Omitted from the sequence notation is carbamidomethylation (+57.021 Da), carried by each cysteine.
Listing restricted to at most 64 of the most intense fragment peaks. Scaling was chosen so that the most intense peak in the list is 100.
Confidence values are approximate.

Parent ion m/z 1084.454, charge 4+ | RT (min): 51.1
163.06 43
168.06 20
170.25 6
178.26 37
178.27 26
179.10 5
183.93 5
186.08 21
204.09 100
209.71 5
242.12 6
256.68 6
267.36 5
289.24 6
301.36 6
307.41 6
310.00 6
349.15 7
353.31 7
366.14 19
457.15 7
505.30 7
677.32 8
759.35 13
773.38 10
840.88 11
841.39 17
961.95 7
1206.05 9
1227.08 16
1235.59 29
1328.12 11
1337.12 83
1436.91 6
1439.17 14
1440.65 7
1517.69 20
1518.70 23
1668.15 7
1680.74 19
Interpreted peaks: 168.06 (ox HexNAc-2H2O); 186.08 (ox HexNAc-H2O); 204.09 (ox HexNAc); 349.15 (b3+); 366.14 (ox HexHexNAc); 505.30 (y5+); 677.32 (b6+); 759.35 (y13++); 773.38 (b7-NH3+); 840.88 (y14++); 841.39 (b14++); 1235.59 (Y0++); 1337.12 (Y1++); 1517.69 (y13+); 1518.70 (b13+); 1680.74 (y14+)
ID: AN(HexNAc2Hex9)YSLQIYPDESHYFHSASLK
Estimated confidence: 0.90
Mods: an N-glycan of composition HexNAc2Hex9 on N2 | Chemical formula: C183H276N30O90 | Monoisotopic mass: 4333.7943 Da | Matched intensity: 61% | Bond coverage: 7 of 20 | Neutral mass: 4333.787 Da

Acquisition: Enzymatic digestion was performed using trypsin. Which instrument and fragmentation? Orbitrap Fusion Lumos and HCD.